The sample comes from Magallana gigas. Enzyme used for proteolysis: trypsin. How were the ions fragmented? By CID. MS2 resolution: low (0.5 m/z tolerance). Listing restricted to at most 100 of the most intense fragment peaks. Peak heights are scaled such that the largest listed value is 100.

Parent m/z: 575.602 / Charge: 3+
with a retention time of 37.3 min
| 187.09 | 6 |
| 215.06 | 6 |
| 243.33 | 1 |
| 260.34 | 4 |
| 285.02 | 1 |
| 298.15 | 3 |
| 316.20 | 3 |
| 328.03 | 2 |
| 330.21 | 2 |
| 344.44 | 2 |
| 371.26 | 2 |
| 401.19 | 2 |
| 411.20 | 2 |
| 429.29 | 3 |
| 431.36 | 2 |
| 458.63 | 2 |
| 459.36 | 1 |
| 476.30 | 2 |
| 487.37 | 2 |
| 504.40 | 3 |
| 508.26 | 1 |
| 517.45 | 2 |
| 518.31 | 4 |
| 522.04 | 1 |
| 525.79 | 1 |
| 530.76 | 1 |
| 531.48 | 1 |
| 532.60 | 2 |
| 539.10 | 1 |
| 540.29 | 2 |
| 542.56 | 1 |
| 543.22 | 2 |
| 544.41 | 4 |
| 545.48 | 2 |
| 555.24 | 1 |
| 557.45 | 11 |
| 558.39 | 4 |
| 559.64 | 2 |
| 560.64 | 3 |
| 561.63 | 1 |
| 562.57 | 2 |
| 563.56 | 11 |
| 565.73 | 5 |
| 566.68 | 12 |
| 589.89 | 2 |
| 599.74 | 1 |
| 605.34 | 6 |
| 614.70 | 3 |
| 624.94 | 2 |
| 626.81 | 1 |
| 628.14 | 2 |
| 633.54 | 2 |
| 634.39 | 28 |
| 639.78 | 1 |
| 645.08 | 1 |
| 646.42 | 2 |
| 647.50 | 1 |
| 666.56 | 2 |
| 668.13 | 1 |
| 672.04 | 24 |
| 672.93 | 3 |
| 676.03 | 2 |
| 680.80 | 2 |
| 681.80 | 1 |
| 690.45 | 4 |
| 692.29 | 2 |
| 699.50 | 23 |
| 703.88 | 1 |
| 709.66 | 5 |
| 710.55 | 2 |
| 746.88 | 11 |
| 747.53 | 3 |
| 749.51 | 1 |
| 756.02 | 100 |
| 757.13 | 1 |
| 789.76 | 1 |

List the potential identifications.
{"DVIMESDKDSEELSK": "99%"}

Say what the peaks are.
605.34: y5
692.29: y6
699.50: y12^2
756.02: y13^2
215.06: b2
187.09: a2

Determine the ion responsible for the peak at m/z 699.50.
The signal at m/z 699.50 is annotated y12^2: the last 12 residues (MESDKDSEELSK), charge 2+.